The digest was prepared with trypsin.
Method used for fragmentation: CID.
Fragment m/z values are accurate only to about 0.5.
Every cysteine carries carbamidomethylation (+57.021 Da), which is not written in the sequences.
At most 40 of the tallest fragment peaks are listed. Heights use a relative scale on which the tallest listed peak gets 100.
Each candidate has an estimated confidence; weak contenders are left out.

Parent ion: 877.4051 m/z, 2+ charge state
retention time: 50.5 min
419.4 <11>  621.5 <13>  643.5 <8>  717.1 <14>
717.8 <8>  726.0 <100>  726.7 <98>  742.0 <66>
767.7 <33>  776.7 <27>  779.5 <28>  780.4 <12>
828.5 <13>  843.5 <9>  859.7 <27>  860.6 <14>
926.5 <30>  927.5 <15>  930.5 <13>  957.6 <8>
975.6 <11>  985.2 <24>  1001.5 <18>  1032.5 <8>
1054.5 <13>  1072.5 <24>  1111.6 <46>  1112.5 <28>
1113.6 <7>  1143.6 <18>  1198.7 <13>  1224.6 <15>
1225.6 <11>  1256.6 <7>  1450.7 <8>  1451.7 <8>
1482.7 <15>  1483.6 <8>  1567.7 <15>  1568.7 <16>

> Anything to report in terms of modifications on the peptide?
Negative.

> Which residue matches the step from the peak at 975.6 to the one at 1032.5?
It works out to 56.9, which fits glycine (G) (residue mass 57.0).

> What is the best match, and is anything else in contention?
DSTPELGQFGTSDFPR
Chance of being right: 0.99

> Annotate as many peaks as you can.
y3 (419.4); y5 (621.5); y7 (779.5); y8 (926.5); y9 (1054.5); y10 (1111.6); y11 (1224.6); y13 (1450.7); y13 2+ (726.0); y14 2+ (776.7); b6 (643.5); b8 (828.5); b9 (975.6); b10 (1032.5); b14 (1482.7); y13-H2O 2+ (717.1); b9-H2O (957.6); y7 iso1 (780.4); y8 iso1 (927.5); y10 iso1 (1112.5); y11 iso1 (1225.6); y13 iso1 (1451.7); b14 iso1 (1483.6)

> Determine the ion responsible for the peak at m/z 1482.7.
m/z 1482.7 represents b14, namely the first 14 residues (DSTPELGQFGTSDF), charge 1+.

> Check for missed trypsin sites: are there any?
Missed cleavages: none.

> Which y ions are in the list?
y3, y5, y7, y8, y9, y10, y11, y13 and y14.

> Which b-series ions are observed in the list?
b6, b8, b9, b10 and b14.